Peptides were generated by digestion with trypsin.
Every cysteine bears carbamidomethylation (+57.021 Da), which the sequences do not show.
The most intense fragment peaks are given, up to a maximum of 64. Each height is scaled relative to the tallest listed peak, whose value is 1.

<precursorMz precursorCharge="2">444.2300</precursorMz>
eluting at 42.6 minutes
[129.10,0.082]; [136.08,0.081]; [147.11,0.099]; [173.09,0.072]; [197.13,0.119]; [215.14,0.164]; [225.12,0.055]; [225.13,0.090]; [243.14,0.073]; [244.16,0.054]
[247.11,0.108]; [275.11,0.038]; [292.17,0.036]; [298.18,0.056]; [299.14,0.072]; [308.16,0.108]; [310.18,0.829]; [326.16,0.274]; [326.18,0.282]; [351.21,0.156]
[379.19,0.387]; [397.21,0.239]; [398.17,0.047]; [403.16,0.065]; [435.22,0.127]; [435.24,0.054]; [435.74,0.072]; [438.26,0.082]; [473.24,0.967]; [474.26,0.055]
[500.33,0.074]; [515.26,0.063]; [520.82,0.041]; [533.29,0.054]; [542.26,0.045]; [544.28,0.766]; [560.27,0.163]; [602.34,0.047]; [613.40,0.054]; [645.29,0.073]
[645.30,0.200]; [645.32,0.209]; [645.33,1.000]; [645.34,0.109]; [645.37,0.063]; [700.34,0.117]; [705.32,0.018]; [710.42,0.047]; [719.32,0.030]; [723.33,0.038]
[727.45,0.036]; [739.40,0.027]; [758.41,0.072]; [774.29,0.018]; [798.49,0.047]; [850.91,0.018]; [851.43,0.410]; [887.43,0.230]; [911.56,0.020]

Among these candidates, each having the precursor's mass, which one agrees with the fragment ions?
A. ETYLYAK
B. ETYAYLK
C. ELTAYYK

Option C.

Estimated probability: 99%
Peaks accounted for: {"473.24": "y3", "310.18": "y2", "544.28": "y4", "645.32": "y5", "560.27": "b5-H2O", "435.22": "p-H2O 2+", "147.11": "y1", "129.10": "y1-H2O", "136.08": "Y immonium", "758.41": "y6", "173.09": "internal-TA", "398.17": "internal-AYY", "723.33": "b6-H2O", "292.17": "y2-H2O"}